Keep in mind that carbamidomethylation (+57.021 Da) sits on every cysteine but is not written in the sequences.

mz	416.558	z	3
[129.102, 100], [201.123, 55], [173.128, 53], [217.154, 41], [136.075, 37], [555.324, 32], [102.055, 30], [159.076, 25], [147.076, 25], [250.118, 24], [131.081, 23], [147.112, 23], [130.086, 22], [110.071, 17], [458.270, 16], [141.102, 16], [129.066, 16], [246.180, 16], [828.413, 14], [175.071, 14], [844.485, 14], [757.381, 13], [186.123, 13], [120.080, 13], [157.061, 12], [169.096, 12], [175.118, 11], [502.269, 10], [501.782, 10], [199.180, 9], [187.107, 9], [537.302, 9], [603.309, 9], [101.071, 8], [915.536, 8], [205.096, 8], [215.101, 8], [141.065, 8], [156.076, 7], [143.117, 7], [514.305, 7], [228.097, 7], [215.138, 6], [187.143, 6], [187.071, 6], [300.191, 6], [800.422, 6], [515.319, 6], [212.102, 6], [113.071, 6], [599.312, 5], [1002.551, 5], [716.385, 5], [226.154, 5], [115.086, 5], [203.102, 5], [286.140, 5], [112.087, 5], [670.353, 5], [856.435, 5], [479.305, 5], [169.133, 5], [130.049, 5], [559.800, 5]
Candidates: {"SSASAAERLEVK": "99%"}
Mods: none
Chemical formula: C51H90N16O20
Calculated monoisotopic mass: 1246.6517 Da
Backbone bonds with an ion: 6 of 11
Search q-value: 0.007
Protein match: Large ribosomal subunit protein bL33B (rpmGB, Q06798)
Location: 22-33
Species: Bacillus subtilis
Order not fixed by the main ion series: A6-E10
Peak assignments: 102.055: Imm-E, 112.087: Imm-R-NH3, 129.102: y1-H2O, 130.086: y1-NH3, 147.076: a2, 147.112: y1, 157.061: b2-H2O, 175.071: b2, 228.097: b3-H2O, 246.180: y2, 458.270: y8²⁺, 501.782: y9²⁺, 537.302: y10²⁺, 844.485: y7, 915.536: y8, 1002.551: y9

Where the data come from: Taxon: Bacillus subtilis subsp. subtilis str. 168. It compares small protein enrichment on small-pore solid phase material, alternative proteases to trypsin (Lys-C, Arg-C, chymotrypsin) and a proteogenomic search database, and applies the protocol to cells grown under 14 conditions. Experimental condition: strain: 168 trp+; material: cells (intracellular proteins); extract: Lys-C digest; method: Q Exactive, HCD. Digest: trypsin. Fragmented by HCD.